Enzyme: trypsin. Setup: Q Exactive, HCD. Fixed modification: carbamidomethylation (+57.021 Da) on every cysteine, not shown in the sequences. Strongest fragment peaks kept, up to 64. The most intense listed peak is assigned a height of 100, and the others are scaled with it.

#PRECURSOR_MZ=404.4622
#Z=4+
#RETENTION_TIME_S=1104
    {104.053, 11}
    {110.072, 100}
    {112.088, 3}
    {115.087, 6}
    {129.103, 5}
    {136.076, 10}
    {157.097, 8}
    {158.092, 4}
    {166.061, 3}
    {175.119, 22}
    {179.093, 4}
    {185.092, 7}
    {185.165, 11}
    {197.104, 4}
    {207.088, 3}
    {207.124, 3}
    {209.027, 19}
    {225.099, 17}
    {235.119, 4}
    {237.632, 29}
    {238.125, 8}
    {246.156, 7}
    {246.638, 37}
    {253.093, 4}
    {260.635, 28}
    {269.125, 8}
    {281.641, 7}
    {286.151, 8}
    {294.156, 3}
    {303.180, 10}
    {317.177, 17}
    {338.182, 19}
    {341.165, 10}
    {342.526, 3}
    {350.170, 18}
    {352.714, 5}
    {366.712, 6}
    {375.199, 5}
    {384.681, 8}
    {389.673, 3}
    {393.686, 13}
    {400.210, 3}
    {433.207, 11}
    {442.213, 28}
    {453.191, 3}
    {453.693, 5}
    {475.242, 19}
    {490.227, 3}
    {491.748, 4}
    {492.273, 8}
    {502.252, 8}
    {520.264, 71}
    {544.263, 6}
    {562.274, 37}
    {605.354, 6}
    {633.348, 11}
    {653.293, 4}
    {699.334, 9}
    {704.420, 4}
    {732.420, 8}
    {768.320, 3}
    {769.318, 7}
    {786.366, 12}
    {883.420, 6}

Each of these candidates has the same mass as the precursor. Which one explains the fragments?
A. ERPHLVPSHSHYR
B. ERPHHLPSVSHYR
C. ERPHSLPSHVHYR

Candidate A. The counts of b and y ions that match are 20 for A, 9 for B and 7 for C.

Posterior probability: 99%
Annotation: 175.12 y1, 338.18 y2, 475.24 y3, 238.13 y3^2+, 562.27 y4, 281.64 y4^2+, 699.33 y5, 350.17 y5^2+, 786.37 y6, 393.69 y6^2+, 883.42 y7, 442.21 y7^2+, 491.75 y8^2+, 286.15 b2, 520.26 b4, 260.64 b4^2+, 633.35 b5, 317.18 b5^2+, 732.42 b6, 366.71 b6^2+, 158.09 y1-17, 544.26 y4-18, 341.17 y5-18^2+, 384.68 y6-18^2+, 433.21 y7-18^2+, 269.13 b2-17, 502.25 b4-18, 605.35 a5, 704.42 a6, 400.21 p-17^4+, 157.10 internal-PS-28, 185.09 internal-PS, 197.10 internal-SH-28, 207.09 internal-SH-18, 207.12 internal-PH-28, 225.10 internal-SH, 235.12 internal-PH, 110.07 imm H, 112.09 imm R-17, 136.08 imm Y
Likely interfering peptide: MATHDYDEAR/3 at m/z 403.51, with 246.16 y2, 375.20 y3, 490.23 y4, 653.29 y5, 768.32 y6